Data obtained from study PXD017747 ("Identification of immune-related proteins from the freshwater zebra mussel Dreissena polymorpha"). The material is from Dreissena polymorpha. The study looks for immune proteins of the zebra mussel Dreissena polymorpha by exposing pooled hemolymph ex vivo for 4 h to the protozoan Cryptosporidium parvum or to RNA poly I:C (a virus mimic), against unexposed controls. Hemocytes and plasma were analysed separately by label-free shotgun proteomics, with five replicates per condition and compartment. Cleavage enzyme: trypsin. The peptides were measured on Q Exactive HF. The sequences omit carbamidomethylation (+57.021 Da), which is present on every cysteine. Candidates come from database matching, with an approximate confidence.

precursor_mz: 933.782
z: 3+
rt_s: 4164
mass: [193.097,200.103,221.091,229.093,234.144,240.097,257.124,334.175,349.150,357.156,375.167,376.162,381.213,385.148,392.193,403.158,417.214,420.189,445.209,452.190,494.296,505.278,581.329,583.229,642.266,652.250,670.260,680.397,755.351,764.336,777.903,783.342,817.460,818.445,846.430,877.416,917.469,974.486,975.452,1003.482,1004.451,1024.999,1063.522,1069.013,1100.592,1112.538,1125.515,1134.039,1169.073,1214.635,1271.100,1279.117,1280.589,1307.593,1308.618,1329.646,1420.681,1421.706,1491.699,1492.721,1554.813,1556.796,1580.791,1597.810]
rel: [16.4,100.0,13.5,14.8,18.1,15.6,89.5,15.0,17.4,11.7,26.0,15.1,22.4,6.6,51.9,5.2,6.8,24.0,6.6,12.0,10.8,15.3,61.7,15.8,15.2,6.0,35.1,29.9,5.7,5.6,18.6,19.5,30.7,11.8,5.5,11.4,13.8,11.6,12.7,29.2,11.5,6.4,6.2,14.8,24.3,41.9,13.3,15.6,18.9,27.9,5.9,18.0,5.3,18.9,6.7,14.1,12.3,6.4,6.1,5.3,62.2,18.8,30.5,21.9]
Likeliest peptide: none found